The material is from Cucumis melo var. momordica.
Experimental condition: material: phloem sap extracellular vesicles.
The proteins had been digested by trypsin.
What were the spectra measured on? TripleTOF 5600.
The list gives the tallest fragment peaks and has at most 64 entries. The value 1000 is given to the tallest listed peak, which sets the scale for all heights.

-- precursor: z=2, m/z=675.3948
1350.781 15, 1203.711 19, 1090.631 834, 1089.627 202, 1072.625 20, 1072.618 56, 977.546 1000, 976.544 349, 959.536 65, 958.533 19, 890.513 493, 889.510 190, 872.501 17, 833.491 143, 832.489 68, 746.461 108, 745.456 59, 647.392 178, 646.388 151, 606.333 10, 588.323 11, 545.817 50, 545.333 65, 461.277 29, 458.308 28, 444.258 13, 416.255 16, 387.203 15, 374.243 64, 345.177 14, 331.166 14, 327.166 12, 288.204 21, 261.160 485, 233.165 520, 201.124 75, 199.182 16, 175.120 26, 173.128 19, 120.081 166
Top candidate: FIISGSVTSGILR (0.99)
Modified residues: none
Molecular formula: C61H104N16O18
Monoisotopic mass: 1348.7715 Da
Bond coverage: 9 of 12
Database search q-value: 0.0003
Protein match: 17 kDa phloem lectin Lec17-3 (E5676_scaffold313G00700, A0A5D3DSL7)
Residues: 65-77
Protein's organism: Cucumis melo
Measured neutral mass: 1348.775 Da
Peak annotations:
175.120	y1+ +R
288.204	y2+ +L
458.308	y4+ +GI
646.388	y6+ +TS
745.456	y7+ +V
832.489	y8+ +S
889.510	y9+ +G
976.544	y10+ +S
1089.627	y11+ +I
261.160	b2+ +FI
374.243	b3+ +I
461.277	b4+ +S
958.533	y10-H2O+
233.165	a2+
173.128	internal IS-CO
201.124	internal IS
345.177	internal ISGS
120.081	F immonium